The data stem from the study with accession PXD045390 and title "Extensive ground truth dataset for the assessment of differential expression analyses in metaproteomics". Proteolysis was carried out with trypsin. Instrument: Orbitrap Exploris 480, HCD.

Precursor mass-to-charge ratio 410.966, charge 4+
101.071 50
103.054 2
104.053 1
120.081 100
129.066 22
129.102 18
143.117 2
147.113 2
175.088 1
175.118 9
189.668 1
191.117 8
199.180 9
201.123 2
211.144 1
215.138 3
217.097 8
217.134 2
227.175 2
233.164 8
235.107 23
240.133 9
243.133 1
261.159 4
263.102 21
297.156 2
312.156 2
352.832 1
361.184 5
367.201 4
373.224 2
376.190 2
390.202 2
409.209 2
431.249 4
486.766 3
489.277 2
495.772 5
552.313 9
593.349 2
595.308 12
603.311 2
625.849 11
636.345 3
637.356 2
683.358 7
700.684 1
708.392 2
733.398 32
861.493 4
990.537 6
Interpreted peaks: 175.118: y1; 361.184: y3; 489.277: y4; 636.345: y5; 733.398: y6; 367.201: y6++; 861.493: y7; 431.249: y7++; 990.537: y8; 495.772: y8++; 552.313: y9++; 625.849: y10++; 683.358: y11++; 129.066: b2; 486.766: y8-H2O++; 101.071: a2; 215.138: int. IE-CO; 233.164: int. FI-CO; 235.107: int. FD-CO; 243.133: int. IE; 261.159: int. FI; 263.102: int. FD; 373.224: int. KPF; 390.202: int. FIE; 120.081: F immonium
Peptide candidates:
  GAFDFIEKPFKADR: firm
Modifications: none
Share of listed intensity explained: 78%
Bonds covered: 11 of 13
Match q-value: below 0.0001
Precursor neutral mass: 1639.835 Da